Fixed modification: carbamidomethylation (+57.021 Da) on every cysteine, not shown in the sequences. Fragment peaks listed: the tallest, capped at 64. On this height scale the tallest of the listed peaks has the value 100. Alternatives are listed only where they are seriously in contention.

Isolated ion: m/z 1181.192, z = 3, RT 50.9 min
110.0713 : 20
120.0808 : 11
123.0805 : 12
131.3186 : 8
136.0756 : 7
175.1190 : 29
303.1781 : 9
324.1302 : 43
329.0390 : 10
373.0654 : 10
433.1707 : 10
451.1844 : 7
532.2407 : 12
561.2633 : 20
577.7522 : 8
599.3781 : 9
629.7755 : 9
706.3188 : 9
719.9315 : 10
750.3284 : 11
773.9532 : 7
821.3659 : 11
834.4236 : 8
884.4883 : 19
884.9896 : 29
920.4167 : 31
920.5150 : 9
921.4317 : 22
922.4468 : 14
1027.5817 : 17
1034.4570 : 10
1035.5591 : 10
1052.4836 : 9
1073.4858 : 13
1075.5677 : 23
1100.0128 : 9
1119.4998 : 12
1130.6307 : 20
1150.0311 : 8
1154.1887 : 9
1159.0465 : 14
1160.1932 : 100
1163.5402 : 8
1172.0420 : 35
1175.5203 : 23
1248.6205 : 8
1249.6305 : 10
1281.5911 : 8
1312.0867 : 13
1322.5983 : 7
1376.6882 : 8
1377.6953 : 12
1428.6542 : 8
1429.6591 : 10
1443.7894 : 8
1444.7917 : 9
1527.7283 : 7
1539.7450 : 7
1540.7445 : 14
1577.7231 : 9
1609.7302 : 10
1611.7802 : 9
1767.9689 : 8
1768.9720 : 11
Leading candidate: DAHPM(+15.99)AM(+15.99)LSSVVSALSTFYQDSHNPFDEEQR
Estimated confidence: 0.90
Modifications: oxidation on M5 and oxidation on M7; Chemical formula: C151H225N41O54S2; Bonds covered: 8 of 30; Protein: Citrate synthase (C0Q91_22285, A0A2A2UCH6); Protein positions: 128-158; Taxon: Streptomyces albidoflavus; Measured neutral mass: 3540.554 Da
Peak annotations: H immonium = 110.0713, F immonium = 120.0808, Y immonium = 136.0756, y1 = 175.1190, y2 = 303.1781, b3 = 324.1302, y4 = 561.2633, b11-H2O^2+ = 577.7522, y10^2+ = 629.7755, b14-H2O^2+ = 706.3188, y7 = 920.4167, y8 = 1034.4570, y28^3+ = 1073.4858, precursor-NH3^3+ = 1175.5203, b14 = 1429.6591, y28-CH4SO^2+ = 1577.7231, y28^2+ = 1609.7302

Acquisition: Protease used: trypsin. For these measurements the instrument was Orbitrap Exploris 480 and fragmentation was done by HCD.